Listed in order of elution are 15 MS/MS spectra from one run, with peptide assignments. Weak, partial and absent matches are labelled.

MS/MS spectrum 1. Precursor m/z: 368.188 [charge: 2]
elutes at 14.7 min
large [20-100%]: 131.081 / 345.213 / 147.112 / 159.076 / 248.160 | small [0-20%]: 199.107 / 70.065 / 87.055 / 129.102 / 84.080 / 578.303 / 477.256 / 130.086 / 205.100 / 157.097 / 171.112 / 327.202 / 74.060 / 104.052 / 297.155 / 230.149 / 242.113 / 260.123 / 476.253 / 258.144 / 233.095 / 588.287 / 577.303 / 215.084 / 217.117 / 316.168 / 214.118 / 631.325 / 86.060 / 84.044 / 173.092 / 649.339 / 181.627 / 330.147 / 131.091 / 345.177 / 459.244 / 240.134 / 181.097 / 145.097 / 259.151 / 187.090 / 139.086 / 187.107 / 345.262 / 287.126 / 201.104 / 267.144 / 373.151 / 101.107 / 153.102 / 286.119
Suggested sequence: not identified

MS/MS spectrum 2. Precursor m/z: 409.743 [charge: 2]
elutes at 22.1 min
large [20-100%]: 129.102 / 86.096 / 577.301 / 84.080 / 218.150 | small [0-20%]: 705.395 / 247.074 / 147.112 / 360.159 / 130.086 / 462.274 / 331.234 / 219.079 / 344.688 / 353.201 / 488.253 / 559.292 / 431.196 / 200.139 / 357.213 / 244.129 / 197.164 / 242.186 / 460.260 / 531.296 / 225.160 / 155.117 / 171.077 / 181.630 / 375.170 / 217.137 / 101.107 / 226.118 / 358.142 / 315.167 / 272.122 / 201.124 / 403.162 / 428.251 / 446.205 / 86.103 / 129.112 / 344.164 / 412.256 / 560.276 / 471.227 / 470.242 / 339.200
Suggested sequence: LKDMLAK
Match confidence: high
Runners-up: LKDMIAK (very low)
The I/L forms fit the peaks equally well.
Modifications: none; Molecular formula: C36H67N9O10S; Share of listed intensity explained: 93%; Stretches of unproven order: none
Peaks accounted for for the leading candidate: 84.08: imm. K-NH3; 86.10: imm. L/I; 101.11: imm. K; 129.10: y1-H2O; 130.09: y1-NH3; 147.11: y1; 200.14: y2-H2O; 201.12: y2-NH3; 218.15: y2; 219.08: DM-CO internal; 225.16: b2-NH3; 242.19: b2; 244.13: KD internal; 247.07: DM internal; 331.23: y3; 339.20: b3-H2O; 344.69: y6-NH3²⁺; 353.20: y6²⁺; 357.21: b3; 360.16: DML internal; 375.17: KDM internal; 431.20: DMLA internal; 460.26: a4; 462.27: y4; 470.24: b4-H2O; 471.23: b4-NH3; 488.25: b4; 559.29: y5-H2O; 560.28: y5-NH3; 577.30: y5; 705.40: y6

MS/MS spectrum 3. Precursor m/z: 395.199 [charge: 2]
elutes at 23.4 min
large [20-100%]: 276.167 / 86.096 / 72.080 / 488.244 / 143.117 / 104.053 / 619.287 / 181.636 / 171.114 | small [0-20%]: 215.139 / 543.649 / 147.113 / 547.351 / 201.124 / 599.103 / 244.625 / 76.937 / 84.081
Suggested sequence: VAMPDTR
Match confidence: low
Peaks accounted for: 72.08: imm. V; 104.05: imm. M; 143.12: a2; 171.11: b2; 244.63: y4²⁺; 276.17: y2; 488.24: y4; 619.29: y5

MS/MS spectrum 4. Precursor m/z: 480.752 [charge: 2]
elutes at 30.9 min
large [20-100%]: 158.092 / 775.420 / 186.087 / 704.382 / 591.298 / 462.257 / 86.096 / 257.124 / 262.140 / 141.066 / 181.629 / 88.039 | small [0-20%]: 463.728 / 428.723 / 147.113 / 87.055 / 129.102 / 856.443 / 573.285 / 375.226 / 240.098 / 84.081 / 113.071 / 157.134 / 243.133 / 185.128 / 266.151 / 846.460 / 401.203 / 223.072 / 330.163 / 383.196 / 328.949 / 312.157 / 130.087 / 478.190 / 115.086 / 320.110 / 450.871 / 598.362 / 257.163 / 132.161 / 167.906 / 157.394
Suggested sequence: not identified

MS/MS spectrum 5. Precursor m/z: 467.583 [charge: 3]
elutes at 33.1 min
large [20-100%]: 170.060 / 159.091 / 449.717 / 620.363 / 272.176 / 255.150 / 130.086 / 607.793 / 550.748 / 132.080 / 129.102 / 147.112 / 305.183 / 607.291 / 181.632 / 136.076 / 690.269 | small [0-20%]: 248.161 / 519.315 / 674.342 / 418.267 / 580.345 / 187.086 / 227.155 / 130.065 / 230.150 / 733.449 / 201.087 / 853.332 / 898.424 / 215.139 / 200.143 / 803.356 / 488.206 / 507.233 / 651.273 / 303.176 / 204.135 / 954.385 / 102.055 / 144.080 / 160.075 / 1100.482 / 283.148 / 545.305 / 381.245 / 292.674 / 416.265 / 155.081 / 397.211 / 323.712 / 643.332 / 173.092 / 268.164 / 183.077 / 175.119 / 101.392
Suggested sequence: no peptide assigned
Part of the spectrum fits: EAITTITGK (2+, m/z 467.26): 147.11: y1; 201.09: b2; 204.14: y2; 305.18: y3; 418.27: y4; 519.32: y5; 620.36: y6; 733.45: y7

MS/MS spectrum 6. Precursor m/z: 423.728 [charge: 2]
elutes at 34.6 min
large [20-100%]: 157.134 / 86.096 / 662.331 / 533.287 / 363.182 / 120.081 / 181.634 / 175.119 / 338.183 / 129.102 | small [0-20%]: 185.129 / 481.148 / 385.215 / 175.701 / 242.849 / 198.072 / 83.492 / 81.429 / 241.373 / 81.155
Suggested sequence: ALEAVGMR
Match confidence: high
Modifications: none; Molecular formula: C35H63N11O11S; Share of listed intensity explained: 62%; Stretches of unproven order: A1-L2, A4-V5, G6-M7
Peaks accounted for: 86.10: imm. L/I; 157.13: a2; 175.12: y1; 185.13: b2; 363.18: y3; 533.29: y5; 662.33: y6

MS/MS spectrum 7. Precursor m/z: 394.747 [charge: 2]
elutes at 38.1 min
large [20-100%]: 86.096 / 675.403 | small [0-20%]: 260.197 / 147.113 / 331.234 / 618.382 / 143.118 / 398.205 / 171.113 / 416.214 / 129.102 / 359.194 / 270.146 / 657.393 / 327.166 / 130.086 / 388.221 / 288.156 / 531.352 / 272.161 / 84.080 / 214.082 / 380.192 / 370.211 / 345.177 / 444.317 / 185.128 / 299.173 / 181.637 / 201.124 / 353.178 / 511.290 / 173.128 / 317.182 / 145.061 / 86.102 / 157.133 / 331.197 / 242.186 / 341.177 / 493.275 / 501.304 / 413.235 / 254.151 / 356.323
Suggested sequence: LGSSLALK
Match confidence: very high
Modifications: none; Molecular formula: C35H65N9O11; Share of listed intensity explained: 85%; Stretches of unproven order: none
Peaks accounted for: 84.08: imm. K-NH3; 86.10: imm. L/I; 129.10: y1-H2O; 130.09: y1-NH3; 143.12: a2; 145.06: GS internal; 147.11: y1; 157.13: LA-CO internal; 171.11: b2; 173.13: SL-CO internal; 185.13: LA internal; 201.12: SL internal; 242.19: y2-H2O; 254.15: SLA-H2O internal; 260.20: y2; 270.15: SSL-H2O internal; 272.16: SLA internal; 288.16: SSL internal; 317.18: a4; 327.17: b4-H2O; 331.23: y3; 345.18: b4; 359.19: SSLA internal; 444.32: y4; 511.29: b6-H2O; 531.35: y5; 618.38: y6; 657.39: y7-H2O; 675.40: y7

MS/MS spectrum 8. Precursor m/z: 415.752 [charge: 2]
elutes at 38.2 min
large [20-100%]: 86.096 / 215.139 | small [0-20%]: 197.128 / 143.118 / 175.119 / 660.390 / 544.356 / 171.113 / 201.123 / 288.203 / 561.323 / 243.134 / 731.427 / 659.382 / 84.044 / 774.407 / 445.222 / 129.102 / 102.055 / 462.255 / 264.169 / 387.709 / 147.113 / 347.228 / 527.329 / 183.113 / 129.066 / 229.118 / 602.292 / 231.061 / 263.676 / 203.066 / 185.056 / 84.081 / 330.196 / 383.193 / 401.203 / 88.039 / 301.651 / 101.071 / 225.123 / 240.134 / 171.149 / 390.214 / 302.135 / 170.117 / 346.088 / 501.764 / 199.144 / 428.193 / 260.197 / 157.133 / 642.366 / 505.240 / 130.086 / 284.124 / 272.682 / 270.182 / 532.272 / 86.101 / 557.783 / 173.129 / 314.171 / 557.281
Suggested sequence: VAVVDSIK
Match confidence: very high
Modifications: none; Molecular formula: C37H67N9O12; Share of listed intensity explained: 52%; Stretches of unproven order: none
Peaks accounted for: 84.08: imm. K-NH3; 86.10: imm. L/I; 88.04: imm. D; 129.10: y1-H2O; 130.09: y1-NH3; 143.12: a2; 147.11: y1; 171.11: b2; 171.15: VV-CO internal; 173.13: SI-CO internal; 183.11: SI-H2O internal; 185.06: DS-H2O internal; 199.14: VV internal; 201.12: SI internal; 203.07: DS internal; 260.20: y2; 270.18: b3; 284.12: VDS-H2O internal; 302.14: VDS internal; 314.17: VVD internal; 347.23: y3; 401.20: VVDS internal; 462.26: y4; 561.32: y5; 660.39: y6; 731.43: y7

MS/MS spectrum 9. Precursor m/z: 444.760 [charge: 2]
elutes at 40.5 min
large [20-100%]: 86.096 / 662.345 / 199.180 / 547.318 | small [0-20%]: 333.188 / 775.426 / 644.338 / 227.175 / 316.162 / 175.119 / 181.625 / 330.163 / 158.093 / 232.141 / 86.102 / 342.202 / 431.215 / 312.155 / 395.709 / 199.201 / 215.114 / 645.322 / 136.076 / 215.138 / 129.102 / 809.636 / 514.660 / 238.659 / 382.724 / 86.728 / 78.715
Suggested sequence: LLDITGTR
Match confidence: moderate
Peaks accounted for: 86.10: imm. L/I; 158.09: y1-NH3; 175.12: y1; 199.18: a2; 215.14: IT internal; 227.18: b2; 312.16: DIT-H2O internal; 316.16: y3-NH3; 330.16: DIT internal; 333.19: y3; 342.20: b3; 547.32: y5; 644.34: y6-H2O; 645.32: y6-NH3; 662.35: y6; 775.43: y7

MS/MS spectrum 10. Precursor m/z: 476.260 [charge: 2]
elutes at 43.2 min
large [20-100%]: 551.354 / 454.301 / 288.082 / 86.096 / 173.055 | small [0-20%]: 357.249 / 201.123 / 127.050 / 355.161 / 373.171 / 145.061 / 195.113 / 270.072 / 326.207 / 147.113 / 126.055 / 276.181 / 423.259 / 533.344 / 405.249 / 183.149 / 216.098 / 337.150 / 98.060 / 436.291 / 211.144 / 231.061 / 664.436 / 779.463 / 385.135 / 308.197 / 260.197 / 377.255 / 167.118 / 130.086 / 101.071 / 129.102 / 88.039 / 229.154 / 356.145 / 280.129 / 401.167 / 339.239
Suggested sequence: SSPEKYIK
Match confidence: low
Peaks accounted for: 86.10: imm. L/I; 129.10: y1-H2O; 130.09: y1-NH3; 147.11: y1; 260.20: y2; 276.18: y4²⁺; 373.17: a4; 401.17: b4; 405.25: y3-H2O; 423.26: y3; 533.34: y4-H2O; 551.35: y4

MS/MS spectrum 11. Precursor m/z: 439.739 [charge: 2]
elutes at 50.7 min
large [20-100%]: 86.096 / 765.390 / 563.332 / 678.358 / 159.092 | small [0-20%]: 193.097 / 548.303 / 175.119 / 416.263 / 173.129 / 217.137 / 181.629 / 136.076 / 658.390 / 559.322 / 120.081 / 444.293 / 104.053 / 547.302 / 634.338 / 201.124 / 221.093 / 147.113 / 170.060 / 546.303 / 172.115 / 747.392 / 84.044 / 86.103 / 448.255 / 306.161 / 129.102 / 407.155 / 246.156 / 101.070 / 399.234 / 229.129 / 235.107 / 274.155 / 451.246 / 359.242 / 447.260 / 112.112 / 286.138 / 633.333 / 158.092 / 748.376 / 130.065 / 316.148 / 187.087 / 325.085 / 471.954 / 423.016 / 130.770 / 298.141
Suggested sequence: LSDFGLAR
Match confidence: high
Runners-up: ISDFGLAR (very low)
The I/L forms fit the peaks equally well.
Modifications: none; Molecular formula: C39H63N11O12; Share of listed intensity explained: 57%; Stretches of unproven order: none
Peaks accounted for for the leading candidate: 86.10: imm. L/I; 120.08: imm. F; 158.09: y1-NH3; 173.13: a2; 175.12: y1; 201.12: b2; 229.13: y2-NH3; 246.16: y2; 298.14: b3-H2O; 316.15: b3; 359.24: y3; 399.23: y4-NH3; 407.16: SDFG internal; 416.26: y4; 546.30: y5-NH3; 563.33: y5; 678.36: y6; 765.39: y7

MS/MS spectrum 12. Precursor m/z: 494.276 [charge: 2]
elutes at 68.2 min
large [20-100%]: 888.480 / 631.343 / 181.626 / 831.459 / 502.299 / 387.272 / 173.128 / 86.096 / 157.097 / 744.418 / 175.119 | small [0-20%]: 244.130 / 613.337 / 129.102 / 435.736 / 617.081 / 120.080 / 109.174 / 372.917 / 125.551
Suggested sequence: unassigned

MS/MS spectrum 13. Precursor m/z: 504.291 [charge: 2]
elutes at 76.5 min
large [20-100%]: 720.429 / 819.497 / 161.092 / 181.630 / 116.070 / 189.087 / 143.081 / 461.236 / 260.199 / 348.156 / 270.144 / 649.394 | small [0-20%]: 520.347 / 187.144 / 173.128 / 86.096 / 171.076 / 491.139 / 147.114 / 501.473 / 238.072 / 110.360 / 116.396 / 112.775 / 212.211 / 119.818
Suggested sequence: STVAEFLIK
Match confidence: high
Modifications: none; Molecular formula: C47H78N10O14; Share of listed intensity explained: 64%; Stretches of unproven order: S1-T2, F6-L7
Peaks accounted for: 86.10: imm. L/I; 147.11: y1; 161.09: a2; 171.08: b2-H2O; 189.09: b2; 260.20: y2; 270.14: b3-H2O; 348.16: AEF internal; 461.24: AEFL internal; 520.35: y4; 649.39: y5; 720.43: y6; 819.50: y7

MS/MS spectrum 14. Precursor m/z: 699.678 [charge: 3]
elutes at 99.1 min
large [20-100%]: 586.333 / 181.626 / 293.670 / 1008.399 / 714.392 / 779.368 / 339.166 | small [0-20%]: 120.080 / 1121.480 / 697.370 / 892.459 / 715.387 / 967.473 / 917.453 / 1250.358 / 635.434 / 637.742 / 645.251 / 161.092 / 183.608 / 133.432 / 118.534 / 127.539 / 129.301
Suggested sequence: no reliable match

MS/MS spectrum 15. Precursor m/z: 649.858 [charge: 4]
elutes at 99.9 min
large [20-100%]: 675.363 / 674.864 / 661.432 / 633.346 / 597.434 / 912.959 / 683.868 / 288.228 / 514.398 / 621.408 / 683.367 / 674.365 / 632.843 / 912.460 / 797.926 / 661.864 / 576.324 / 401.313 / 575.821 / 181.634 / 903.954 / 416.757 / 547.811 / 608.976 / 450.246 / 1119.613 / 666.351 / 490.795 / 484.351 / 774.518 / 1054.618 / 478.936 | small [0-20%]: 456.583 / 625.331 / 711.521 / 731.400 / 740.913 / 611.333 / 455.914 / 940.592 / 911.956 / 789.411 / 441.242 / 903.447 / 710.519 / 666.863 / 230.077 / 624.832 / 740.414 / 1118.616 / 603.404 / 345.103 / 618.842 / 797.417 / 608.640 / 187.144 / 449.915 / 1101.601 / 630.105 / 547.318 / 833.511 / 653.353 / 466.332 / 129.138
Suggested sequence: no peptide assigned

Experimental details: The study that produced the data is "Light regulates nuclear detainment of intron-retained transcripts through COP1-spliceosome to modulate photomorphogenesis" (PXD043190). The biological material was derived from Arabidopsis thaliana. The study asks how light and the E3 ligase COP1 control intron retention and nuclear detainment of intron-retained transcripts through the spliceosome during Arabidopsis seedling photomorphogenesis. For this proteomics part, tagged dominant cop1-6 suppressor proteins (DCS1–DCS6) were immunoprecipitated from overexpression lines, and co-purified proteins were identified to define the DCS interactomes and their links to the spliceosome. The sample: genotype: DCS2 overexpression (YFP tag); treatment: immunoprecipitation bait DCS2 (YFP tag). Enzymatic digestion was performed using trypsin. The spectra come from Orbitrap Fusion, and fragmentation was by HCD.